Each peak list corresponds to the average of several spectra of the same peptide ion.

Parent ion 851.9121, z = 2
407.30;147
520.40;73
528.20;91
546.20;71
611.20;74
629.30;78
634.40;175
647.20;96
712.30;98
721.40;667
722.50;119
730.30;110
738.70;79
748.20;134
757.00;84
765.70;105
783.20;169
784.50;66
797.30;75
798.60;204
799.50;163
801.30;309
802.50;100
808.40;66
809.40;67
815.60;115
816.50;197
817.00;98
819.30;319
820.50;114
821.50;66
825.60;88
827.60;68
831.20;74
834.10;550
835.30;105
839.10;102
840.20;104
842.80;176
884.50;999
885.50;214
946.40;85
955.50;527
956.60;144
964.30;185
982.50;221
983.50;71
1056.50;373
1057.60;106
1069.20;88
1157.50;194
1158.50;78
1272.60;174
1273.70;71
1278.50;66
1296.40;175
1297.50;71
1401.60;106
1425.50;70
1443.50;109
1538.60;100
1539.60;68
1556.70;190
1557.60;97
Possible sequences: {"TAEEDTTAYSNLFLK": "99%"}
Modifications: none
Elemental formula: C75H115N17O28
Matched intensity: 69%
Bond coverage: 12 of 14
Protein match: V-type proton ATPase subunit H (vma13, O14265)
Residues whose order the peaks leave open: T1-E3
Identified fragments:
407.30;147 "y3"
520.40;73 "y4"
528.20;91 "b5-H2O"
546.20;71 "b5"
611.20;74 "unknown"
629.30;78 "b6-H2O"
634.40;175 "y5"
647.20;96 "b6"
712.30;98 "unknown"
721.40;667 "y6"
722.50;119 "y6 13C"
730.30;110 "b7-H2O"
738.70;79 "unknown"
748.20;134 "b7"
757.00;84 "y13-H2O(2+)"
765.70;105 "unknown"
783.20;169 "unknown"
784.50;66 "unknown"
797.30;75 "unknown"
798.60;204 "unknown"
799.50;163 "unknown"
801.30;309 "b8-H2O or y14(2+)"
802.50;100 "unknown"
808.40;66 "unknown"
809.40;67 "unknown"
815.60;115 "unknown"
816.50;197 "unknown"
817.00;98 "unknown"
819.30;319 "b8"
820.50;114 "unknown"
821.50;66 "unknown"
825.60;88 "unknown"
827.60;68 "unknown"
831.20;74 "unknown"
834.10;550 "unknown"
835.30;105 "unknown"
839.10;102 "unknown"
840.20;104 "unknown"
842.80;176 "parent-H2O(2+)"
884.50;999 "y7"
885.50;214 "y7 13C"
946.40;85 "unknown"
955.50;527 "y8"
956.60;144 "y8 13C"
964.30;185 "b9-H2O"
982.50;221 "b9"
983.50;71 "b9 13C"
1056.50;373 "y9"
1057.60;106 "y9 13C"
1069.20;88 "unknown"
1157.50;194 "y10"
1158.50;78 "y10 13C"
1272.60;174 "y11"
1273.70;71 "y11 13C"
1278.50;66 "b12-H2O"
1296.40;175 "b12"
1297.50;71 "b12 13C"
1401.60;106 "y12"
1425.50;70 "b13-H2O"
1443.50;109 "b13"
1538.60;100 "b14-H2O"
1539.60;68 "unknown"
1556.70;190 "b14"
1557.60;97 "b14 13C"

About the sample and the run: Taxonomy: Schizosaccharomyces pombe. Fragmentation technique: CID. Expect fragment mass errors of up to 0.5 m/z.